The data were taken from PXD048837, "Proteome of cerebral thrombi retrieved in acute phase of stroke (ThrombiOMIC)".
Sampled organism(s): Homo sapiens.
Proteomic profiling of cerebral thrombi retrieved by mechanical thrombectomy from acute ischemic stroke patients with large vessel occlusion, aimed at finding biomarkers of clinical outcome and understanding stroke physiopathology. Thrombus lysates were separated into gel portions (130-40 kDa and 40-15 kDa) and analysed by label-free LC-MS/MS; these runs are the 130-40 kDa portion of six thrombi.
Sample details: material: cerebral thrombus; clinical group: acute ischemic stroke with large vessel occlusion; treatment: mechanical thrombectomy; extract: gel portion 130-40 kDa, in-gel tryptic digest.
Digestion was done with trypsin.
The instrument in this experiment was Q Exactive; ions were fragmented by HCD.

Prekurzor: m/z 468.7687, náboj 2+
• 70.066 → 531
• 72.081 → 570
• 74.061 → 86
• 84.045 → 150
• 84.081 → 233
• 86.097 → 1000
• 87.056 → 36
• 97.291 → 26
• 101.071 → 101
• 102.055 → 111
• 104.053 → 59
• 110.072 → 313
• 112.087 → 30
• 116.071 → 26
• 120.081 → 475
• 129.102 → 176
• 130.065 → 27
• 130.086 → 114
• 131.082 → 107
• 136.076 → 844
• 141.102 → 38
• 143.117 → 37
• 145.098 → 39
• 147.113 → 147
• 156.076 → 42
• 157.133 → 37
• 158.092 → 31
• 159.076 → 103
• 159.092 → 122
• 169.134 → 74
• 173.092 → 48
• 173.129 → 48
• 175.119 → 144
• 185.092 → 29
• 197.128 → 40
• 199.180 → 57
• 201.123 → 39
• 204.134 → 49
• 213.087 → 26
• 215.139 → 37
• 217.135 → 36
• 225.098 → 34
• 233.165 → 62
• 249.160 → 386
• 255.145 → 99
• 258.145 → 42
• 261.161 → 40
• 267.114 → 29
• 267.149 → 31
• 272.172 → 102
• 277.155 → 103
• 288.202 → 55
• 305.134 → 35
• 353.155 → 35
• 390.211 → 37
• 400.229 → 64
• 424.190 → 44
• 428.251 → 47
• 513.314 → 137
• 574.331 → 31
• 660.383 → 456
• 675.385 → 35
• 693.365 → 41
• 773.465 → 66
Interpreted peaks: imm(L/I) = 86.097, imm(Y) = 136.076, imm(P) = 70.066, imm(F) = 120.081, y5 = 660.383, a2 = 249.160, imm(Q-NH3) = 84.045, y1 = 175.119, y4 = 513.314, b2 = 277.155, y2 = 272.172, imm(Q) = 101.071, y2-NH3 = 255.145, y6 = 773.465, y3 = 400.229, LF-CO internal = 233.165, LF internal = 261.161, y1-NH3 = 158.092, imm(R-NH3) = 112.087
Putative peptide: YLFLQPR
ID confidence: 0.99
Mods: none; Elemental formula: C46H69N11O10; Calculated monoisotopic mass: 935.5229 Da; Precursor mass error: -0.0 ppm; Intensity explained: 58%; Bonds covered: 6 of 6; Protein: Integrin alpha-IIb (ITGA2B, P08514); Residues: 360-366; Neutral mass: 935.523 Da; Specificity: one end was not made by the enzyme